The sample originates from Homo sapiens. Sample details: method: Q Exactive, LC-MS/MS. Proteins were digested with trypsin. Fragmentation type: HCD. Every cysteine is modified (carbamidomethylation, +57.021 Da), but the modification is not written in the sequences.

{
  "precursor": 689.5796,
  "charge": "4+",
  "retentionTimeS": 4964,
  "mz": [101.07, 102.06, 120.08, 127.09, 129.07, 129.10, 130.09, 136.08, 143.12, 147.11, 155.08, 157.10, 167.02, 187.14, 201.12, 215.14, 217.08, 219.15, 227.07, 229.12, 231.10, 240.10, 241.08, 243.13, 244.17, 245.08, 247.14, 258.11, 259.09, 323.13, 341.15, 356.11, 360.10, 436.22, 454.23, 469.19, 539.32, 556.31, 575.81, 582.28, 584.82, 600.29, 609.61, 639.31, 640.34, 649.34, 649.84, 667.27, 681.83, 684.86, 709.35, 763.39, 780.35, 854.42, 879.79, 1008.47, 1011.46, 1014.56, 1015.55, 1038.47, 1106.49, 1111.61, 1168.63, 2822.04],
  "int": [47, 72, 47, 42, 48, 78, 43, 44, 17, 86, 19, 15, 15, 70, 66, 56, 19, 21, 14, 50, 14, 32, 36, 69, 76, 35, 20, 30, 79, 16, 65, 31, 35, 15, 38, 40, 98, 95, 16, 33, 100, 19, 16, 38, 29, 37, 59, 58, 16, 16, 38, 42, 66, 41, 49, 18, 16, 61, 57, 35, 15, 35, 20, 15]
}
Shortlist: {"EQTLQGAEEDEDLEGPPSYKPPTPK": "90%"}
Chemical formula: C119H183N29O46
Theoretical neutral mass: 2754.2872 Da
Mass error: +0.8 ppm
From protein: Nectin-2 (NECTIN2, Q92692)
Fragment matches:
147.11: y1
244.17: y2
539.32: y5
1014.56: y9
1111.61: y10
556.31: y10++
1168.63: y11
584.82: y11++
649.34: y12++
763.39: y14++
258.11: b2
600.29: b5
129.10: y1-H2O
130.09: y1-NH3
575.81: y11-H2O++
640.34: y12-H2O++
240.10: b2-H2O
241.08: b2-NH3
341.15: b3-H2O
454.23: b4-H2O
582.28: b5-H2O
639.31: b6-H2O
102.06: a1
127.09: int. GP-CO
129.07: int. GA
155.08: int. GP
187.14: int. TL-CO
201.12: int. DL-CO
215.14: int. TL
217.08: int. ED-CO
227.07: int. ED-H2O
229.12: int. DL
231.10: int. EE-CO
243.13: int. LE
245.08: int. ED
259.09: int. EE
360.10: int. DED
101.07: imm(Q)
136.08: imm(Y)
649.84: y12++ isotope